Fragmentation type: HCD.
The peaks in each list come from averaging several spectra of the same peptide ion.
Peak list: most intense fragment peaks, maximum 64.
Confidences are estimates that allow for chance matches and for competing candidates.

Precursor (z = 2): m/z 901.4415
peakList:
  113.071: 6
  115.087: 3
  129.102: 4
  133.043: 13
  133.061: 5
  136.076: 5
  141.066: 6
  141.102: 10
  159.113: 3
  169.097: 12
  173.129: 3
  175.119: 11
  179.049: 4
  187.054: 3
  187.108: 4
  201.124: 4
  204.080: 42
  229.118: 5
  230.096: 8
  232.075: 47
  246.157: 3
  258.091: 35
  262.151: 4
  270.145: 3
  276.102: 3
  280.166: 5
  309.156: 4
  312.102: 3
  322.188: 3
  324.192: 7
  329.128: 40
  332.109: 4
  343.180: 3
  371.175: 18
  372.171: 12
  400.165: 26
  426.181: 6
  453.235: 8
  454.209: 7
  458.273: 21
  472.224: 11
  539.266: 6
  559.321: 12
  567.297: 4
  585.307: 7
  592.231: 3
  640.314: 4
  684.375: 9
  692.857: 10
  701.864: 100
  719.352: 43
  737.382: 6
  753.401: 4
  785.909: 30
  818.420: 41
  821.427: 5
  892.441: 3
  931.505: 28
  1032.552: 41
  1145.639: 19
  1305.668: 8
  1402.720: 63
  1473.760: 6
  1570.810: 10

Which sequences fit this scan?
C[+57.0215]APAPC[+57.0215]LTLVC[+57.0215]TPVSR
Est. probability: 99%
Other possibilities: -

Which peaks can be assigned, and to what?
* 701.864 = y12^2
* 1402.720 = y12
* 232.075 = b2
* 719.352 = y6
* 204.080 = a2
* 818.420 = y7
* 1032.552 = y9
* 329.128 = b3
* 258.091 = int PC[+57.0215]
* 785.909 = y14^2
* 931.505 = y8
* 400.165 = b4
* 458.273 = y4
* 1145.639 = y10
* 371.175 = int PC[+57.0215]L
* 133.043 = a1
* 559.321 = y5
* 372.171 = a4
* 169.097 = int AP
* 175.119 = y1
* 472.224 = int PC[+57.0215]LT
* 141.102 = int AP-CO
* 1570.810 = y14
* 692.857 = y12-H2O^2
* 684.375 = int PC[+57.0215]LTLV
* 1305.668 = y11
* 230.096 = int PC[+57.0215]-CO
* 585.307 = int PC[+57.0215]LTL
* 737.382 = y13^2
* 1473.760 = y13
* 539.266 = int PAPC[+57.0215]L
* 426.181 = int PAPC[+57.0215]
* 821.427 = y15^2
* 262.151 = y2
* 640.314 = int PAPC[+57.0215]LT
* 187.108 = int VS
* 159.113 = int VS-CO
* 892.441 = parent-H2O^2

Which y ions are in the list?
y1, y2, y4, y5, y6, y7, y8, y9, y10, y11, y12, y13, y14 and y15.

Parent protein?
Keratin-associated protein 10-9 (KRTAP10-9, P60411), residues 37 to 52; number of other genes with the same peptide: 1.

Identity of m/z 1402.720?
m/z 1402.720 is labelled y12, which refers to the last 12 residues (PCLTLVCTPVSR), charge 1+.

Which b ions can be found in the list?
b2, b3 and b4.